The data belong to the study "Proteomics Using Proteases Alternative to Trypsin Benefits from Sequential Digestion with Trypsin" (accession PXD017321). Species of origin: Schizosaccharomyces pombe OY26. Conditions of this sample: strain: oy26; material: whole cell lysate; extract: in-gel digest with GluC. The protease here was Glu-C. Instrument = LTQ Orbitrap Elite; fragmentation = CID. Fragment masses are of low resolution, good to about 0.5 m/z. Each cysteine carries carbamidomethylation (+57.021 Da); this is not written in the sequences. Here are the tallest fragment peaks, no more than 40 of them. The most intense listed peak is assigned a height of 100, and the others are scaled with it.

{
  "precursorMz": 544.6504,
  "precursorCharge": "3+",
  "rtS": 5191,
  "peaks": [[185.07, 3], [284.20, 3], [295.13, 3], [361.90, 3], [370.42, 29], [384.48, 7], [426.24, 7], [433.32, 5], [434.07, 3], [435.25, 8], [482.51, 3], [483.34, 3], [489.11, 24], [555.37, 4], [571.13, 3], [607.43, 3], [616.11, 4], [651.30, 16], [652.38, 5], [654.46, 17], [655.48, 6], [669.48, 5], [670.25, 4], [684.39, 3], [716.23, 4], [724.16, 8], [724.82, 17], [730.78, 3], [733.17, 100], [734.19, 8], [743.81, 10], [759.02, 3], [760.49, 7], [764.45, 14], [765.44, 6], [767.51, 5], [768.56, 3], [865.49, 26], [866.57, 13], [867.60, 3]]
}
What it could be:
* IALKNNITLEKVFE	near certain, 99%
Calculated mass: 1630.9294 Da
Matched intensity: 39%
Backbone bonds with an ion: 6 of 13
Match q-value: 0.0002
Protein match: Tryptophan synthase (trp2, O13831)
Location: 71-84
Precursor neutral mass: 1630.929 Da
Residues the ladder does not order: I1-A2, L3-N6, E10-V12, F13-E14
Matched peaks:
295.13: y2
651.30: y5
764.45: y6
865.49: y7
433.32: y7^2
724.82: y12^2
185.07: b2
654.46: b6
767.51: b7
384.48: b7^2
435.25: b8^2
669.48: b12^2
652.38: y5 13C
655.48: b6 13C
765.44: y6 13C
866.57: y7 13C